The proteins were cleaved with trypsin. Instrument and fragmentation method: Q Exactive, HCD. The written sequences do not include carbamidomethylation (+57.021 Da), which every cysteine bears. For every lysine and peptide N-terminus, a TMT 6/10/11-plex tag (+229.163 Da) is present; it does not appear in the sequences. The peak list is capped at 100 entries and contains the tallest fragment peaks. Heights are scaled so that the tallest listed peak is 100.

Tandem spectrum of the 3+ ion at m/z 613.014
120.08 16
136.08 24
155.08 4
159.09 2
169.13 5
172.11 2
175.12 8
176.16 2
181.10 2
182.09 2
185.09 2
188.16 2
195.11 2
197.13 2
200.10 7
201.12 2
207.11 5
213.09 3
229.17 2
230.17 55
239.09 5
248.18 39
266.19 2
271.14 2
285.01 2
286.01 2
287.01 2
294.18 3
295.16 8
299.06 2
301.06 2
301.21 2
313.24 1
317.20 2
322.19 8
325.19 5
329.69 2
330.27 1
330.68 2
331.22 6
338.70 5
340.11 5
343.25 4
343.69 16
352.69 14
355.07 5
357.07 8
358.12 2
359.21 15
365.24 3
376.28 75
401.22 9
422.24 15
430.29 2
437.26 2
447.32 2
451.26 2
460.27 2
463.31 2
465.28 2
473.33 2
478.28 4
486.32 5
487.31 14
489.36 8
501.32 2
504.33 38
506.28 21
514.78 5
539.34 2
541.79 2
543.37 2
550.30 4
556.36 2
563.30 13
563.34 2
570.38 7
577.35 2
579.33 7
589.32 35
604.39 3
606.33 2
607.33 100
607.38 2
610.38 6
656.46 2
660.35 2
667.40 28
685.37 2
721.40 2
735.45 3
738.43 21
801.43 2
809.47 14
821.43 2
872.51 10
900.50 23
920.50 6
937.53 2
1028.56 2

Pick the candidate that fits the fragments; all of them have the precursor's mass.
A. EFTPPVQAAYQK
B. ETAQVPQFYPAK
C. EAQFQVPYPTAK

Select A (EFTPPVQAAYQK). b and y ion matches: 12 for A, 4 for B and 3 for C.

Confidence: 0.99
Ions assigned:
  120.08 Imm-F
  136.08 Imm-Y
  169.13 int PV-CO
  172.11 int QA-CO
  195.11 int PP
  197.13 int PV
  200.10 int QA
  230.17 intact tag
  271.14 int QAA
  294.18 int PPV
  325.19 int PVQ
  331.22 a1
  359.21 b1
  376.28 y1
  422.24 int PPVQ
  478.28 a2
  486.32 y2-H2O
  487.31 y2-NH3
  504.33 y2
  506.28 b2
  579.33 a3
  589.32 b3-H2O
  607.33 b3
  667.40 y3
  721.40 y4-NH3
  738.43 y4
  801.43 b5
  809.47 y5
  872.51 a6
  900.50 b6
  920.50 y6-NH3
  937.53 y6
  1028.56 b7